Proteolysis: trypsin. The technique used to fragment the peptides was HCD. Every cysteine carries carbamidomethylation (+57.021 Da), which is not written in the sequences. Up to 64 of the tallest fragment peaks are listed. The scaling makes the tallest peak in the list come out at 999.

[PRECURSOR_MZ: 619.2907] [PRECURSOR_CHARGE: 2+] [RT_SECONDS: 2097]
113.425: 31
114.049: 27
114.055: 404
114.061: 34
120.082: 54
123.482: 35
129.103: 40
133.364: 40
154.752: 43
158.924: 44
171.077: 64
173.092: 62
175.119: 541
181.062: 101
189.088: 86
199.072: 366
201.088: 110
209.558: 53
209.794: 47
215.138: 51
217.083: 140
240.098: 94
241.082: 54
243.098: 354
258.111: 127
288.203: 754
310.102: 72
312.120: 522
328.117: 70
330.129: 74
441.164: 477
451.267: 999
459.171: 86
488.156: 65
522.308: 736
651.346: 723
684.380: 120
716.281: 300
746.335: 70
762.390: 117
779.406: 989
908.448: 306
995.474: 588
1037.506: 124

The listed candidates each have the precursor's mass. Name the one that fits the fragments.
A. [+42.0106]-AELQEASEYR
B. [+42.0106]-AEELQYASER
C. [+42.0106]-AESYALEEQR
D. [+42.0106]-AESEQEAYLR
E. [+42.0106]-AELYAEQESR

D, peptide [+42.0106]-AESEQEAYLR. Matched b and y ion counts: 4 for A, 4 for B, 6 for C, 13 for D and 4 for E.

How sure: near certain, 99%
Peak assignments: 451.27: y3 | 779.41: y6 | 288.20: y2 | 522.31: y4 | 651.35: y5 | 995.47: y8 | 175.12: y1 | 312.12: b3-18 | 441.16: b4-18 | 114.06: b1 | 199.07: int ES-18 | 243.10: b2 | 908.45: y7 | 716.28: b6 | 217.08: int ES | 258.11: int EQ | 201.09: int EA | 240.10: int EQ-18 | 189.09: int ES-28 | 459.17: b4 | 330.13: b3 | 173.09: int EA-28